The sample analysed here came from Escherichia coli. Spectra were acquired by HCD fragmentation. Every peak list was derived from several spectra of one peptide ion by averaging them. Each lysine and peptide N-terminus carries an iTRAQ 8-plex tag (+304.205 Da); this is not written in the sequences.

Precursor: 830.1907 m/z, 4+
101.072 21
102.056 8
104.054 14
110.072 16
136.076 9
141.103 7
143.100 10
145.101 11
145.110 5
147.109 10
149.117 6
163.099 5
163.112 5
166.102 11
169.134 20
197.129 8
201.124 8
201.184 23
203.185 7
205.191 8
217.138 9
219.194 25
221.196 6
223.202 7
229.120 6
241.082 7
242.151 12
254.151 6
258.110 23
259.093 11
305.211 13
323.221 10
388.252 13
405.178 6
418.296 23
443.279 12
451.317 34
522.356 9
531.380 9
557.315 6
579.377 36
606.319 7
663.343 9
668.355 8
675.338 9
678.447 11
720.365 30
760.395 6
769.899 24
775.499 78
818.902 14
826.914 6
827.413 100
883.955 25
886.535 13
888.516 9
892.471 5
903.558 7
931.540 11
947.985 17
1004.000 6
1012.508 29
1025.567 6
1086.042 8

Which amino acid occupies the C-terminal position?
Lysine [K].

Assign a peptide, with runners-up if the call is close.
{"IINGGEHADNNVDIQEFMIQPVGAK": "99%"}

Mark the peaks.
101.07 (imm(Q)), 102.06 (imm(E)), 104.05 (imm(M)), 110.07 (imm(H)), 169.13 (int(PV-28)), 197.13 (int(PV)), 201.12 (int(DI-28)), 229.12 (int(DI)), 242.15 (int(IQ)), 254.15 (int(PVG)), 258.11 (int(QE)), 305.21 (tag ion), 388.25 (y5^2), 405.18 (int(QEF)), 418.30 (b1), 451.32 (y1), 522.36 (y2), 531.38 (b2), 579.38 (y3), 606.32 (b9^2), 663.34 (b10^2), 678.45 (y4), 720.37 (b11^2), 769.90 (b12^2), 775.50 (y5), 818.90 (b13-17^2), 827.41 (b13^2), 883.96 (b14^2), 886.54 (y6-17), 888.52 (b6), 903.56 (y6), 947.99 (b15^2), 1004.00 (b16-17^2), 1012.51 (b16^2), 1025.57 (b7), 1086.04 (b17^2)

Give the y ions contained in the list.
y1, y2, y3, y4, y5 and y6.

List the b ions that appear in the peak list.
b1, b2, b6, b7, b9, b10, b11, b12, b13, b14, b15, b16 and b17.

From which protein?
Enolase (eno, P0A6P9), residues 153 to 177.

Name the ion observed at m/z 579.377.
Ion y3 is the peak at m/z 579.377: the last 3 residues (GAK), charge 1+.